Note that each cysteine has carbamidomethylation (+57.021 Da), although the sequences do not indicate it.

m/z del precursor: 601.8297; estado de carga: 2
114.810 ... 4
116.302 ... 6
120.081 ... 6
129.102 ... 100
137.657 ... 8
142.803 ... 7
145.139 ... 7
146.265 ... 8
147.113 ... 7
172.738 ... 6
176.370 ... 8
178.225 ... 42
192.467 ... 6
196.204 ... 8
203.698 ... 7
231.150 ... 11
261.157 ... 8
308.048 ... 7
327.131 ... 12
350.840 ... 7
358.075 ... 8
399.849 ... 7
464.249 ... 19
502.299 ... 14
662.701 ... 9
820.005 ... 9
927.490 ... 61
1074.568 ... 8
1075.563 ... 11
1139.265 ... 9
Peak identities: 147.113 y1+, 261.157 y2+, 502.299 y4+, 927.490 y8+, 464.249 y8++, 1074.568 y9+, 129.102 y1-H2O+, 327.131 int PDN, 120.081 Imm-F
Peptide call: KFPDNVLQNK
Reliability: confident, 99%
PTMs: none
Error: -0.6 ppm
Intensity explained: 55%
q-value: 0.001
Source protein: HTH OST-type domain-containing protein (PBANKA_1115200, A0A509AM20)
Organism: Plasmodium berghei

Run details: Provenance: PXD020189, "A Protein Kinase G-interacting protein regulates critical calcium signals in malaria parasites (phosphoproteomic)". Organism of origin: Plasmodium berghei ANKA. Experimental condition: strain: ANKA. Digestion was done with trypsin. Mass spectrometer: Orbitrap Fusion Lumos.